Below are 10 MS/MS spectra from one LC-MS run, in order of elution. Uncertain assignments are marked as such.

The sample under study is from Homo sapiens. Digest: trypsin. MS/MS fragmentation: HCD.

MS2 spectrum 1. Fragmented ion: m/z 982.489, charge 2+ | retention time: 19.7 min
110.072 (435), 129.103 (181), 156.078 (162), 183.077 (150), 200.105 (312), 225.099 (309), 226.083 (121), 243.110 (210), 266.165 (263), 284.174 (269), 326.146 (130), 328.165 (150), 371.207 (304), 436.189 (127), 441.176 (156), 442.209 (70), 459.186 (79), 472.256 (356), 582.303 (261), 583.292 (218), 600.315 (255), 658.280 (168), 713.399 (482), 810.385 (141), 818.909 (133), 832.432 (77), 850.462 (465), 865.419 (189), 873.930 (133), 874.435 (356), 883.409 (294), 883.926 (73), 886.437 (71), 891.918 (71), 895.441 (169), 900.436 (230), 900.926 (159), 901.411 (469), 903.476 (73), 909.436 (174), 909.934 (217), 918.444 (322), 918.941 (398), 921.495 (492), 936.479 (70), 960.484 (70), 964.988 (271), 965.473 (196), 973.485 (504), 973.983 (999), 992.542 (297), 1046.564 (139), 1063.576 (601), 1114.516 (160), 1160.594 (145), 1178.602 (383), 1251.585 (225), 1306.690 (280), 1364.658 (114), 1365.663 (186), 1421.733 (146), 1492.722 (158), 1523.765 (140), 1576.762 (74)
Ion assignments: 973.983 [p-NH3^2+], 1063.576 [y10], 973.485 [p-H2O^2+], 921.495 [y8], 713.399 [y6], 901.411 [b8], 850.462 [y7], 110.072 [imm. H], 1178.602 [y11], 472.256 [y4], 874.435 [y16-NH3^2+], 200.105 [b2], 225.099 [int SH], 371.207 [y3], 992.542 [y9], 883.409 [b8-H2O], 1306.690 [y12], 284.174 [y2], 266.165 [y2-H2O], 582.303 [y5-H2O], 600.315 [y5], 900.436 [b17-H2O^2+], 1251.585 [b12], 583.292 [y5-NH3], 909.934 [b17^2+ isotope], 243.110 [int QN], 1365.663 [b13 isotope], 129.103 [y1-H2O], 909.436 [b17^2+], 658.280 [b6], 1114.516 [b11], 900.926 [b17-NH3^2+], 1492.722 [b14], 183.077 [b2-NH3], 328.165 [b3], 1421.733 [y13], 1160.594 [y11-H2O], 818.909 [y15^2+], 873.930 [y16-H2O^2+], 326.146 [int TSH], 1364.658 [b13], 459.186 [int QNTD], 1576.762 [b15-NH3], 903.476 [y8-H2O], 442.209 [b4]
Proposed peptide: AQQNTDKDAAAHLQTSHK
Confidence: high, 99%
Formula: C80H130N28O30 | Theoretical neutral mass: 1962.9508 Da | Protein's organism: Homo sapiens | Measured neutral mass: 1962.963 Da | Residues whose order the peaks leave open: A1-Q2

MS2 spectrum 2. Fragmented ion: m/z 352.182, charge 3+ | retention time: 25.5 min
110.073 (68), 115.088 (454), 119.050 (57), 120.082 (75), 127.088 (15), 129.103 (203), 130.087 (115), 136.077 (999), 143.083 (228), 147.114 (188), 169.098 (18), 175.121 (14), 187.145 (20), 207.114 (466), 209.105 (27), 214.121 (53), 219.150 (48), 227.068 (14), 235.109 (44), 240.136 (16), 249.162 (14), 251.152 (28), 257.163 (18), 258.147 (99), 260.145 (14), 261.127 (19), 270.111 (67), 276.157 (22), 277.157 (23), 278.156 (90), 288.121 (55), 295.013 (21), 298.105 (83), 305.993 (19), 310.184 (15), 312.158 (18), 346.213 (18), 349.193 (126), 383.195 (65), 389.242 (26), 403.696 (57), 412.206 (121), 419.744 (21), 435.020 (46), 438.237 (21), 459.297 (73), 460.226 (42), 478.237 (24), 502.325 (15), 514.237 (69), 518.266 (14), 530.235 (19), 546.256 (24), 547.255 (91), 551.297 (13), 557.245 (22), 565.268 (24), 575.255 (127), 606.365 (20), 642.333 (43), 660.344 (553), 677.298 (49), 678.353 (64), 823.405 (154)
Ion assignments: 136.077 [imm. Y], 660.344 [y6-H2O], 207.114 [int AY-CO], 115.088 [a2], 143.083 [b2], 129.103 [y1-H2O], 147.114 [y1], 823.405 [y7-H2O], 349.193 [y3], 412.206 [y7-H2O^2+], 130.087 [y1-NH3], 547.255 [y5-H2O], 278.156 [y2], 270.111 [int SEA-H2O], 678.353 [y6], 288.121 [int SEA], 214.121 [b3], 235.109 [int AY], 460.226 [y4-H2O], 478.237 [y4], 565.268 [y5], 277.157 [int YL], 261.127 [y2-NH3], 260.145 [y2-H2O], 249.162 [int YL-CO]
Proposed peptide: AAAYLSEAMK
Confidence: high, 99%
Formula: C46H75N11O15S | Theoretical neutral mass: 1053.5165 Da | Protein's organism: Homo sapiens | Measured neutral mass: 1053.524 Da | Residues whose order the peaks leave open: none

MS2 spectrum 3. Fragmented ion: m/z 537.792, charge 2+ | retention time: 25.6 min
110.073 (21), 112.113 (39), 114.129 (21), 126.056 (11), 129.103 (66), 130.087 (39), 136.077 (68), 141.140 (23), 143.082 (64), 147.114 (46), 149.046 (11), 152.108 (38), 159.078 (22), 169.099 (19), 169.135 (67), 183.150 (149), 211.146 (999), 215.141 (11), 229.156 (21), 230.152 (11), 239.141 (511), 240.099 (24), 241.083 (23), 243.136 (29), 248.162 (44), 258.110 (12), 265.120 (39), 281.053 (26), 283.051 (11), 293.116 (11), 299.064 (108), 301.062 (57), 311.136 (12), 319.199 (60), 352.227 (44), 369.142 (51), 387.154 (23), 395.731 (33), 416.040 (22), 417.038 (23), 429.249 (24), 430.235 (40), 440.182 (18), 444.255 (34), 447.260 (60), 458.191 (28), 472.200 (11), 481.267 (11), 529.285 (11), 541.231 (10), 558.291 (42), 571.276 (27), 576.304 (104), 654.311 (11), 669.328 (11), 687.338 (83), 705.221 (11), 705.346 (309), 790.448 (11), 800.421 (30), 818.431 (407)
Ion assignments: 239.141 [b2-H2O], 818.431 [y7], 705.346 [y6], 576.304 [y5], 687.338 [y6-H2O], 129.103 [y1-H2O], 447.260 [y4], 319.199 [y3], 369.142 [int EEQ-H2O], 147.114 [y1], 352.227 [b3-H2O], 248.162 [y2], 558.291 [y5-H2O], 430.235 [y4-NH3], 130.087 [y1-NH3], 800.421 [y7-H2O], 243.136 [int IE], 458.191 [int EEQA], 240.099 [int EQ-H2O], 429.249 [y4-H2O], 387.154 [int EEQ], 229.156 [a2], 258.110 [int EQ], 481.267 [b4-H2O], 230.152 [y2-H2O], 215.141 [int IE-CO]
Proposed peptide: (ac)-TIIEEQATK
Confidence: high, 99%
Formula: C46H79N11O18 | Theoretical neutral mass: 1073.5605 Da | Protein's organism: Homo sapiens | Measured neutral mass: 1073.569 Da | Residues whose order the peaks leave open: T1-I2

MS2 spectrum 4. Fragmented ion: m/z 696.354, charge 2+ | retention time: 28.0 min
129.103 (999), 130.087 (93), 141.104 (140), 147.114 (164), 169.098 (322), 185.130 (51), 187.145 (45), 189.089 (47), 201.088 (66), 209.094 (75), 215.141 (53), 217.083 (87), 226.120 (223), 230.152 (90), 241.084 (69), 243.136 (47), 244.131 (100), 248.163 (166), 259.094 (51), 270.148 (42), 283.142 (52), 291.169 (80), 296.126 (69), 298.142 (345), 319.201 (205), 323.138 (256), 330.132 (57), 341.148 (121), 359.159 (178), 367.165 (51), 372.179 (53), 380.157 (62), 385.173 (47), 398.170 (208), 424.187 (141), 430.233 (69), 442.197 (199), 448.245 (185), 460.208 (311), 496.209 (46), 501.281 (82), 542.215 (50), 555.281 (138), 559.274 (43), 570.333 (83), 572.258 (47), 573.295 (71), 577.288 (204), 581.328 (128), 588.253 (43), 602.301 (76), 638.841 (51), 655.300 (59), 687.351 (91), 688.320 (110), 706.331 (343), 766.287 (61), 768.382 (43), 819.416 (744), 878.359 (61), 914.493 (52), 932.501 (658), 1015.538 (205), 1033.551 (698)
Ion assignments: 129.103 [y1-H2O], 819.416 [y7], 1033.551 [y9], 932.501 [y8], 706.331 [y6], 460.208 [b4], 319.201 [y3], 1015.538 [y9-H2O], 577.288 [y5], 442.197 [b4-H2O], 448.245 [y4], 359.159 [b3], 248.163 [y2], 147.114 [y1], 555.281 [b5-H2O], 581.328 [y10^2+], 341.148 [b3-H2O], 688.320 [y6-H2O], 244.131 [int DK], 130.087 [y1-NH3], 687.351 [p-H2O^2+], 230.152 [y2-H2O], 573.295 [b5], 241.084 [int EE-H2O], 430.233 [y4-H2O], 201.088 [int Q(deam)A], 330.132 [int EQ(deam)A], 215.141 [int TI], 372.179 [int IEE], 914.493 [y8-H2O], 259.094 [int EE], 638.841 [y11^2+], 243.136 [int IE], 187.145 [int TI-CO], 559.274 [y5-H2O]
Proposed peptide: DDKTIIEEQ(deam)ATK
Confidence: high, 99%
Formula: C58H98N14O25 | Theoretical neutral mass: 1390.6828 Da | Protein's organism: Homo sapiens | Measured neutral mass: 1390.693 Da | Residues whose order the peaks leave open: none

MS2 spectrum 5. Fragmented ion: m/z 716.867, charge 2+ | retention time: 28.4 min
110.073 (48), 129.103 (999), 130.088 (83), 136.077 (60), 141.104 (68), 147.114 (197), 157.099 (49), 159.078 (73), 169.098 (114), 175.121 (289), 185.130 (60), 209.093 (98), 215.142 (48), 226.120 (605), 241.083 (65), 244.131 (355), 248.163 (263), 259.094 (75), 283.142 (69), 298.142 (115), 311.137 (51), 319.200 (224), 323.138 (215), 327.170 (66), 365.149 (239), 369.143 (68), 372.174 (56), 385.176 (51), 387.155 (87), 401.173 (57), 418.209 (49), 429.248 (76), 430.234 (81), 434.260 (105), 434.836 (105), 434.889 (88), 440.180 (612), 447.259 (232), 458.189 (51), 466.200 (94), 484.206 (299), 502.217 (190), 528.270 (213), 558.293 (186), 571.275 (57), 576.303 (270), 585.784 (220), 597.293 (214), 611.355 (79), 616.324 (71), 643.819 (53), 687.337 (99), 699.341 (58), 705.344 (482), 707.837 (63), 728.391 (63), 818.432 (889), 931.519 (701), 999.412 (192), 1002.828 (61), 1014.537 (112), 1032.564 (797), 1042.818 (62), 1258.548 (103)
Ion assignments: 129.103 [y1-H2O], 818.432 [y7], 1032.564 [y9], 931.519 [y8], 705.344 [y6], 244.131 [int DK], 484.206 [b4-H2O], 576.303 [y5], 248.163 [y2], 447.259 [y4], 319.200 [y3], 597.293 [b5-H2O], 147.114 [y1], 502.217 [b4], 558.293 [y5-H2O], 687.337 [y6-H2O], 387.155 [int EEQ], 130.088 [y1-NH3], 430.234 [y4-NH3], 429.248 [y4-H2O], 259.094 [int EE], 369.143 [int EEQ-H2O], 241.083 [int EE-H2O], 728.391 [b6], 401.173 [b3], 643.819 [b11^2+], 458.189 [int EEQA], 215.142 [int TI]
Proposed peptide: (ac)-DDKTIIEEQATK
Confidence: high, 98%
Formula: C60H101N15O25 | Theoretical neutral mass: 1431.7093 Da | Protein's organism: Homo sapiens | Measured neutral mass: 1431.719 Da | Residues whose order the peaks leave open: D1-K3

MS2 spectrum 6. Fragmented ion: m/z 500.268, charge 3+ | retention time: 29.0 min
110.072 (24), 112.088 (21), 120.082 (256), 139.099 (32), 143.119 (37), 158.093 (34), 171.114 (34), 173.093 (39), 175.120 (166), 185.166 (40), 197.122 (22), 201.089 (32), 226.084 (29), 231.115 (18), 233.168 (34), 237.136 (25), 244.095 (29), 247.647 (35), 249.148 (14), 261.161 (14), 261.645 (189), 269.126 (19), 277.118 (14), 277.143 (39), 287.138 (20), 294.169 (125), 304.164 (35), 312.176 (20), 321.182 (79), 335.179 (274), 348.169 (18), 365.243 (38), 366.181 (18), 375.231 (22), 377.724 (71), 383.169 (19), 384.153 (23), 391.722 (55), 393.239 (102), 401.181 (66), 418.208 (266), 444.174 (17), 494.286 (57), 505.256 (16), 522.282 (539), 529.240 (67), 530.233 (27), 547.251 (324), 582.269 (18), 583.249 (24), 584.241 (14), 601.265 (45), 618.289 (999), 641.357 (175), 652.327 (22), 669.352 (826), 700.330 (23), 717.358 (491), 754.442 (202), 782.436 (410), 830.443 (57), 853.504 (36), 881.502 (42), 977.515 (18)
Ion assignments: 618.289 [y5], 669.352 [b5], 522.282 [b4], 717.358 [y6], 782.436 [b6], 547.251 [y4], 335.179 [b5^2+], 418.208 [y3], 120.082 [imm. F], 754.442 [a6], 261.645 [b4^2+], 641.357 [a5], 175.120 [y1], 294.169 [b2], 393.239 [b3], 529.240 [y4-H2O], 401.181 [y3-NH3], 830.443 [y7], 494.286 [a4], 391.722 [b6^2+], 601.265 [y5-NH3], 881.502 [b7], 173.093 [int AE-CO], 277.143 [b2-NH3], 365.243 [a3], 143.119 [int VA-CO], 304.164 [y2], 158.093 [y1-NH3], 171.114 [int VA], 233.168 [int FL-CO], 201.089 [int AE], 244.095 [int EN], 226.084 [int EN-H2O], 237.136 [int HV], 110.072 [imm. H], 700.330 [y6-NH3], 197.122 [b3^2+], 375.231 [b3-H2O], 652.327 [b5-NH3], 112.088 [imm. R-NH3], 287.138 [y2-NH3], 977.515 [y8], 348.169 [int HVE-H2O], 366.181 [int HVE], 444.174 [int AENE], 505.256 [b4-NH3], 261.161 [int FL], 277.118 [int EF]
Proposed peptide: RHVEFLVAENER
Confidence: high, 99%
Formula: C65H103N21O20 | Theoretical neutral mass: 1497.7688 Da | Protein's organism: Homo sapiens | Measured neutral mass: 1497.782 Da | Residues whose order the peaks leave open: R1-H2

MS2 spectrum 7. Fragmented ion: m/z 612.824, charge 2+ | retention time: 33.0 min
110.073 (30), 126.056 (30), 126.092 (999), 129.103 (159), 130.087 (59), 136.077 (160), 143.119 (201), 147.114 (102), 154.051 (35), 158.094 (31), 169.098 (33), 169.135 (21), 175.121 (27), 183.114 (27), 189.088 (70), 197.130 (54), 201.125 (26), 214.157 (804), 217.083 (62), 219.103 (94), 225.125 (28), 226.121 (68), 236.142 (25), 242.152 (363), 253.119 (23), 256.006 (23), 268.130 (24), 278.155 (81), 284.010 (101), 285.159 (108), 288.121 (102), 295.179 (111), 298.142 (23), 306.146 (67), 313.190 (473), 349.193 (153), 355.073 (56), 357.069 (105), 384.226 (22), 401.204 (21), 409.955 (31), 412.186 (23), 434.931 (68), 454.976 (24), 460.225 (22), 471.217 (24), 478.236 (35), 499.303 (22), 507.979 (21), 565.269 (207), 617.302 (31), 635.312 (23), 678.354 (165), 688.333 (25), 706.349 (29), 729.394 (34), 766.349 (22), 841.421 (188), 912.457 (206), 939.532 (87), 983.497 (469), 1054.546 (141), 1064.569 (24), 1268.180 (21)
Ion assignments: 214.157 [a2], 313.190 [b3], 983.497 [y9], 242.152 [b2], 565.269 [y5], 912.457 [y8], 143.119 [a1], 841.421 [y7], 678.354 [y6], 136.077 [imm. Y], 129.103 [y1-H2O], 349.193 [y3], 295.179 [b3-H2O], 147.114 [y1], 288.121 [int SEA], 278.155 [y2], 189.088 [int SE-CO], 306.146 [int AAY], 217.083 [int SE], 130.087 [y1-NH3], 478.236 [y4], 729.394 [b7-H2O], 225.125 [b2-NH3], 183.114 [int LS-H2O], 201.125 [int LS], 460.225 [y4-H2O], 384.226 [b4], 401.204 [int LSEA]
Proposed peptide: (ac)-KAAAYLSEAMK
Confidence: medium, 65%
Alternative assignments: K(ac)AAAYLSEAMK (very low, 35%)
The peaks do not settle the modification site.
Protein's organism: Homo sapiens | Measured neutral mass: 1223.633 Da

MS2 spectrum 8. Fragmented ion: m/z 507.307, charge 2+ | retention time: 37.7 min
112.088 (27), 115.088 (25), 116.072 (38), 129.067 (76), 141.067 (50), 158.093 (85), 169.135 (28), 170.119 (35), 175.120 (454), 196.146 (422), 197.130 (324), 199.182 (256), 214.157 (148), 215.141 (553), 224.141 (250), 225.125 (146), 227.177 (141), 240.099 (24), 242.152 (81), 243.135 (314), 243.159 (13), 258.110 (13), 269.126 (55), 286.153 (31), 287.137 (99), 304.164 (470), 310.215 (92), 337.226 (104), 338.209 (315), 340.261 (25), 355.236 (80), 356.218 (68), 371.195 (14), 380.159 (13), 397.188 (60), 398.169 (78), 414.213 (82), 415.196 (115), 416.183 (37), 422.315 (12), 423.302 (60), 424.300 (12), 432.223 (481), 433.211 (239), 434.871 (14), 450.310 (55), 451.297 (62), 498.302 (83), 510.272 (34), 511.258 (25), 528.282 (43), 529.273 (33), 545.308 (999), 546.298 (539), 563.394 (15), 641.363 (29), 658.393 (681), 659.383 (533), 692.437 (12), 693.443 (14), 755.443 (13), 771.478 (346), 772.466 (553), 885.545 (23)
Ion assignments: 215.141 [int IQ(deam)-CO], 772.466 [y6], 546.298 [y4], 659.383 [y5], 304.164 [y2], 175.120 [y1], 338.209 [b3-NH3], 243.135 [int IQ(deam)], 199.182 [int LL-CO], 224.141 [b2-H2O], 433.211 [y3], 214.157 [a2], 225.125 [b2-NH3], 227.177 [int LL], 415.196 [y3-H2O], 337.226 [b3-H2O], 287.137 [y2-NH3], 158.093 [y1-NH3], 498.302 [p-H2O^2+], 242.152 [b2], 355.236 [b3], 356.218 [int LIQ(deam)], 451.297 [b4-NH3], 450.310 [b4-H2O], 528.282 [y4-H2O], 416.183 [y3-NH3], 529.273 [y4-NH3], 286.153 [y2-H2O], 641.363 [y5-H2O], 112.088 [imm. R-NH3], 340.261 [int LLL], 885.545 [y7], 563.394 [b5-H2O], 755.443 [y6-NH3], 692.437 [b6-H2O]
Proposed peptide: QLLLIQ(deam)ER
Confidence: high, 99%
Formula: C45H80N12O14 | Theoretical neutral mass: 1012.5917 Da | Protein's organism: Homo sapiens | Measured neutral mass: 1012.599 Da | Residues whose order the peaks leave open: none

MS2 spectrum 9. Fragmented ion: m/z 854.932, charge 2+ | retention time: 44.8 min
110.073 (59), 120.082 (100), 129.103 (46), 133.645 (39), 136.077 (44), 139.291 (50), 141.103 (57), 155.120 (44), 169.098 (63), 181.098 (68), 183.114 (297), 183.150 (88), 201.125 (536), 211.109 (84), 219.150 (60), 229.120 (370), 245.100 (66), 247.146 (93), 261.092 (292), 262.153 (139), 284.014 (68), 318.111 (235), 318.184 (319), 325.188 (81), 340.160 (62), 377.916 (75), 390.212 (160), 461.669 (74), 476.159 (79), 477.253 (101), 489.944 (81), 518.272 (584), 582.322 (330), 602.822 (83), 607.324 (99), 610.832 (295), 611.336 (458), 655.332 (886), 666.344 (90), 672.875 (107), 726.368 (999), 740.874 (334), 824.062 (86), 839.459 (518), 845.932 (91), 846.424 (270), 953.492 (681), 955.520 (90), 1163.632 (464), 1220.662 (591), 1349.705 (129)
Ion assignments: 726.368 [y6], 655.332 [y5], 953.492 [y8], 1220.662 [y11], 518.272 [y4], 201.125 [a2], 839.459 [y7], 1163.632 [y10], 229.120 [b2], 740.874 [y13^2+], 582.322 [y10^2+], 610.832 [y11^2+], 261.092 [int ME], 846.424 [p-NH3^2+], 318.111 [int MEG], 390.212 [y3], 262.153 [y2], 1349.705 [y12], 477.253 [y8^2+], 845.932 [p-H2O^2+], 666.344 [y12-H2O^2+], 211.109 [b2-H2O], 325.188 [int PLN], 110.073 [imm. H]
Proposed peptide: EVMEGPLNLAHQQSR
Confidence: high, 99%
Formula: C71H117N23O24S | Theoretical neutral mass: 1707.8363 Da | Protein's organism: Homo sapiens | Measured neutral mass: 1707.849 Da | Residues whose order the peaks leave open: E1-V2, P6-L7, S14-R15

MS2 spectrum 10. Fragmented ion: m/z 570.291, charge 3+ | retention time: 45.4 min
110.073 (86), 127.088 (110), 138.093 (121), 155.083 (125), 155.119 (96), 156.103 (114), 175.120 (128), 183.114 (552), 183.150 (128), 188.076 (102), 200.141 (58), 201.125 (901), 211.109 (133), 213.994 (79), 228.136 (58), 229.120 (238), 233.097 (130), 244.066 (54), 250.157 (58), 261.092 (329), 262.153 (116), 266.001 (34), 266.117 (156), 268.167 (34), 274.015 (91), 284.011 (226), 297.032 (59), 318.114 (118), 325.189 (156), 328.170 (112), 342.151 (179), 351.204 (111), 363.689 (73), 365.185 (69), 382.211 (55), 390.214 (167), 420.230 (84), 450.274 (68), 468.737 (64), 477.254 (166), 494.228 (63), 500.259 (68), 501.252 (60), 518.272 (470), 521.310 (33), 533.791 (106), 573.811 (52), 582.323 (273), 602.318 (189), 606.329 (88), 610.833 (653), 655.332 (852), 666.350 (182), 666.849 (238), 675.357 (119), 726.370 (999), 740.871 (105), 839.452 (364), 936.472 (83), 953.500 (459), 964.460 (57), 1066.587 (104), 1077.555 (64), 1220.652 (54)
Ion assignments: 726.370 [y6], 201.125 [a2], 655.332 [y5], 610.833 [y11^2+], 518.272 [y4], 953.500 [y8], 839.452 [y7], 261.092 [int ME], 582.323 [y10^2+], 229.120 [b2], 666.849 [y12-NH3^2+], 602.318 [y11-NH3^2+], 666.350 [y12-H2O^2+], 342.151 [b3-H2O], 390.214 [y3], 477.254 [y8^2+], 325.189 [int PLN], 211.109 [b2-H2O], 233.097 [int ME-CO], 175.120 [y1], 155.083 [int GP], 675.357 [y12^2+], 318.114 [int MEG], 262.153 [y2], 328.170 [y5^2+], 127.088 [int GP-CO], 533.791 [y9^2+], 740.871 [y13^2+], 1066.587 [y9], 110.073 [imm. H], 420.230 [y7^2+], 936.472 [y8-NH3], 363.689 [y6^2+], 500.259 [y4-H2O], 468.737 [y8-NH3^2+], 501.252 [y4-NH3], 200.141 [int LN-CO], 228.136 [int LN], 382.211 [int GPLN], 1220.652 [y11], 573.811 [y10-NH3^2+], 268.167 [int GPL]
Proposed peptide: EVMEGPLNLAHQQSR
Confidence: high, 99%
Formula: C71H117N23O24S | Theoretical neutral mass: 1707.8363 Da | Protein's organism: Homo sapiens | Measured neutral mass: 1707.851 Da | Residues whose order the peaks leave open: E1-V2